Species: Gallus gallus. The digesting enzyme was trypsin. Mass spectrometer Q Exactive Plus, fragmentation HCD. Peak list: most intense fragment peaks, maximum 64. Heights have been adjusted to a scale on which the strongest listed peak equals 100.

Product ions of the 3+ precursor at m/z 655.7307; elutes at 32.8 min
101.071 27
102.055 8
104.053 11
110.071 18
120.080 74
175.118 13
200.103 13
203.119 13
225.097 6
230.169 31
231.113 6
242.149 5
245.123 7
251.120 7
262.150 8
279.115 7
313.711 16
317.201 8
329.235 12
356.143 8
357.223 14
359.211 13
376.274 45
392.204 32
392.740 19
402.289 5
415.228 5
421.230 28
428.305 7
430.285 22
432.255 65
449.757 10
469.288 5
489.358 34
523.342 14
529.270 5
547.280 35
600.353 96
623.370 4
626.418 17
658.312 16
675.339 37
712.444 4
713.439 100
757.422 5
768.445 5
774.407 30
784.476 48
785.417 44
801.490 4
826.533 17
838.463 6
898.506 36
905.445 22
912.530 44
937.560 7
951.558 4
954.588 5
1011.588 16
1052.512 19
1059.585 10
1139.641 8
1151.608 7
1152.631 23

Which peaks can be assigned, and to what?
101.071 [immonium Q], 102.055 [immonium E], 110.071 [immonium H], 230.169 [tag ion], 313.711 [y3^2], 317.201 [b1], 356.143 [internal-PEE], 357.223 [y4^2], 376.274 [y1], 402.289 [a2], 430.285 [b2], 469.288 [y6-17^2], 489.358 [y2], 626.418 [y3], 713.439 [y4], 757.422 [a5], 768.445 [y11^2], 785.417 [b5], 826.533 [y5], 898.506 [b6], 937.560 [y6-17], 954.588 [y6], 1011.588 [b7], 1139.641 [b8]

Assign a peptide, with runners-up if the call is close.
#1 (+229.16)-SIPEELLQLSHLK(+229.16) (prob. 0.99)

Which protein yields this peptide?
Leucine-rich repeat-containing protein 40 (LRRC40, Q5ZLN0), residues 142 to 154.

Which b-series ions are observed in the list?
b1, b2, b5, b6, b7 and b8.

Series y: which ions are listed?
y1, y2, y3, y4, y5, y6 and y11.